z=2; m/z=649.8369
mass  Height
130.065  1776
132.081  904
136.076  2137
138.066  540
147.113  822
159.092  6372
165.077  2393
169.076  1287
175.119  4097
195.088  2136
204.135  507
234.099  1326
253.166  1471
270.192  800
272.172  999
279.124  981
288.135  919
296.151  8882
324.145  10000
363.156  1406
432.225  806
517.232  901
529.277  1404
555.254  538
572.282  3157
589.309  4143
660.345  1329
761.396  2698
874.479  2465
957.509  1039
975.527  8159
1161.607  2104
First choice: HWTLTAPPGYR (99%)
Modified residues: none
Molecular formula: C61H87N17O15
Theoretical neutral mass: 1297.6568 Da
Error: +1.9 ppm
Explained intensity: 73%
Cleavages seen: 7 of 10
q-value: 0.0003
Protein: Complement C1s subcomponent (MASP2, F6YAM5)
Location: 46-56
Neutral mass: 1297.659 Da
Stretches of unproven order: P7-Y10
Fragment assignments: 136.076 -> imm. Y | 159.092 -> imm. W | 175.119 -> y1 | 288.135 -> internal WT | 296.151 -> a2 | 324.145 -> b2 | 572.282 -> y5-NH3 | 589.309 -> y5 | 660.345 -> y6 | 761.396 -> y7 | 874.479 -> y8 | 957.509 -> y9-H2O | 975.527 -> y9 | 1161.607 -> y10

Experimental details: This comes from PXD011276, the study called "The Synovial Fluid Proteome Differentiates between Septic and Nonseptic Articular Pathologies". The sample analysed here came from Equus caballus. The proteins underwent trypsin digestion. Measured on Q Exactive.